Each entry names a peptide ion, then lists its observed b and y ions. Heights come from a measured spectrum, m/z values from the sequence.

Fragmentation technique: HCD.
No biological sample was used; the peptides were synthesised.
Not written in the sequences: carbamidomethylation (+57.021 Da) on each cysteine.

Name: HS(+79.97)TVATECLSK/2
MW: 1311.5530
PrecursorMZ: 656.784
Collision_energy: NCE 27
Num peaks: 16
147.113 67 y1
234.145 83 y2
305.065 56 b2
347.229 20 y3
505.181 30 b4
507.260 29 y4
576.218 23 b5
636.302 21 y5
737.350 34 y6
806.308 26 b7
808.387 100 y7
907.455 34 y8
966.339 29 b8
1008.503 66 y9
1079.423 25 b9
1175.501 71 y10

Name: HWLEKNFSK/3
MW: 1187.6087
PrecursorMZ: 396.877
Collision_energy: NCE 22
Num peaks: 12
147.113 40 y1
234.145 40 y2
312.179 40 y5(2+)
324.146 60 b2
381.213 40 y3
433.243 40 y7(2+)
437.230 60 b3
478.243 20 b7(2+)
495.256 100 y4
521.759 20 b8(2+)
526.282 80 y8(2+)
566.272 80 b4

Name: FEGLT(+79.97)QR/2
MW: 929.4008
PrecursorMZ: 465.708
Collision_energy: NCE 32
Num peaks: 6
175.119 54 y1
277.118 100 b2
303.178 75 y2
334.140 30 b3
654.297 99 y5
783.340 24 y6

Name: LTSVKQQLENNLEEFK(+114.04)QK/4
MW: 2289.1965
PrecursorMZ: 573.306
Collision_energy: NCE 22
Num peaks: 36
147.113 3 y1
215.139 29 b2
275.171 4 y2
332.692 3 y4(2+)
393.229 2 b7(2+)
397.214 3 y5(2+)
449.771 1 b8(2+)
461.735 3 y6(2+)
514.293 2 b9(2+)
517.309 9 y3
518.277 3 y7(2+)
545.278 3 y12(3+)
571.314 8 b10(2+)
575.299 2 y8(2+)
628.336 35 b11(2+)
630.662 4 y14(3+)
632.320 4 y9(2+)
657.393 1 b6
663.685 4 y15(3+)
664.378 18 y4
684.878 10 b12(2+)
692.695 100 y16(3+)
696.841 5 y10(2+)
715.371 3 b17(3+)
726.378 46 y17(3+)
749.399 4 b13(2+)
753.383 4 y11(2+)
785.452 3 b7
793.420 26 y5
813.920 3 b14(2+)
817.413 1 y12(2+)
881.442 1 y13(2+)
922.463 31 y6
945.489 2 y14(2+)
1035.547 3 y7
1149.590 1 y8

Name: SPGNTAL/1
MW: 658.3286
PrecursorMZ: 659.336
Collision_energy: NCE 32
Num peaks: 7
185.092 39 b2
203.139 4 y2
242.114 26 b3
356.156 100 b4
457.204 57 b5
528.241 38 b6
572.304 44 y6

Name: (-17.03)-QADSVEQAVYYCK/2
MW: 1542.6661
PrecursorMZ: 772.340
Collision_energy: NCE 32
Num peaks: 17
147.113 19 y1
183.076 20 b2
298.103 24 b3
307.143 100 y2
385.135 65 b4
470.207 75 y3
484.204 31 b5
613.246 24 b6
633.270 98 y4
732.339 29 y5
741.305 10 b7
803.376 40 y6
812.342 45 b8
911.411 3 b9
931.434 22 y7
1060.477 53 y8
1159.545 6 y9

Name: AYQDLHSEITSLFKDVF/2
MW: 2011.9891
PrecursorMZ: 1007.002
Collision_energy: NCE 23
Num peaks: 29
235.108 2 b2
363.166 2 b3
478.193 6 b4
508.277 13 y4
591.277 4 b5
643.337 1 y11(2+)
655.345 10 y5
711.867 1 y12(2+)
728.336 7 b6
753.367 2 b13(2+)
768.429 5 y6
815.368 3 b7
817.415 3 b14(2+)
825.922 1 y14(2+)
855.461 6 y7
874.928 66 b15(2+)
889.952 5 y15(2+)
924.462 100 b16(2+)
944.411 6 b8
956.509 6 y8
1057.495 10 b9
1069.593 2 y9
1158.543 4 b10
1198.635 2 y10
1245.575 3 b11
1285.667 6 y11
1358.659 6 b12
1422.726 5 y12
1505.727 8 b13

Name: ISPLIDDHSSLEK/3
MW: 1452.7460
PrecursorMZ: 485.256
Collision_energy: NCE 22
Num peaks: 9
201.123 19 b2
408.198 3 y7(2+)
522.254 6 y9(2+)
563.304 1 y5
578.796 5 y10(2+)
627.322 100 y11(2+)
670.838 23 y12(2+)
930.416 3 y8
1043.500 3 y9

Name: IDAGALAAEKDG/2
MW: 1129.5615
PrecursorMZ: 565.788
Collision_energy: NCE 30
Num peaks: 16
191.066 7 y2
229.118 100 b2
300.155 19 b3
319.161 34 y3
357.177 9 b4
428.214 35 b5
448.204 22 y4
519.241 43 y5
541.298 6 b6
590.278 75 y6
612.335 6 b7
703.362 55 y7
774.399 20 y8
831.421 44 y9
902.458 72 y10
1017.485 60 y11